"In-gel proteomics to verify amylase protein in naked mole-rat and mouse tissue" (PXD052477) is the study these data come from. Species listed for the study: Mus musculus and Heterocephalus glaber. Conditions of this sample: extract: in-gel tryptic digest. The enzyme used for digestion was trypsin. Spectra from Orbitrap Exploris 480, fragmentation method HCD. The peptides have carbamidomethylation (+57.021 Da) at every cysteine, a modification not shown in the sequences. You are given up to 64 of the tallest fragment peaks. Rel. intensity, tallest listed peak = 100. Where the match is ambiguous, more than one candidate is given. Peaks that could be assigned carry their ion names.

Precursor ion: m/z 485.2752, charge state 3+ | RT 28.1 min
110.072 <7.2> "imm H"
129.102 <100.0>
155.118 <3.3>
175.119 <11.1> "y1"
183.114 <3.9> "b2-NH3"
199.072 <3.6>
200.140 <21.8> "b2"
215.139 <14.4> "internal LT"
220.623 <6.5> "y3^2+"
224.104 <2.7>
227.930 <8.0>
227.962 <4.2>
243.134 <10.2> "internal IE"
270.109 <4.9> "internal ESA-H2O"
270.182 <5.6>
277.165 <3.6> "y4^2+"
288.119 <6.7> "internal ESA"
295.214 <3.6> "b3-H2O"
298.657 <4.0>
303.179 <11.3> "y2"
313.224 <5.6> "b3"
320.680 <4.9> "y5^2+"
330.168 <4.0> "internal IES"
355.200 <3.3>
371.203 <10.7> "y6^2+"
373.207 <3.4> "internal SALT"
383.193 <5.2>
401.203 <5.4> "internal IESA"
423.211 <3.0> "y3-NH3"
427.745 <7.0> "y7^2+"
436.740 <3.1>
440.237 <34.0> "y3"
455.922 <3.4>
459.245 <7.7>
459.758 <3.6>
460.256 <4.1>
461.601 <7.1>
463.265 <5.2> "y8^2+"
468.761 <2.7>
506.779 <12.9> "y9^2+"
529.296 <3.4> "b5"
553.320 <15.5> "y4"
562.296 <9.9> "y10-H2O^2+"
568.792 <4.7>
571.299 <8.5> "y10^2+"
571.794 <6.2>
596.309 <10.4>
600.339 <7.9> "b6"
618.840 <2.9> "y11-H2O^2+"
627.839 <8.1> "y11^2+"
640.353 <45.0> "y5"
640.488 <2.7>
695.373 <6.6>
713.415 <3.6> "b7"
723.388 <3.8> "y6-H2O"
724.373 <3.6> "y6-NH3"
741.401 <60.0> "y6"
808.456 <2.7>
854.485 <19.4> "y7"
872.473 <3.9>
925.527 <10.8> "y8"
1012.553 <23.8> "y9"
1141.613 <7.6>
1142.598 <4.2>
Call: AKIESALTSLHQR (0.99)
Chemical formula: C62H108N20O20; Error: -0.8 ppm; Source protein: Neuronal pentraxin-1 (Nptx1, Q62443); Taxon: Mus musculus; Precursor neutral mass: 1452.804 Da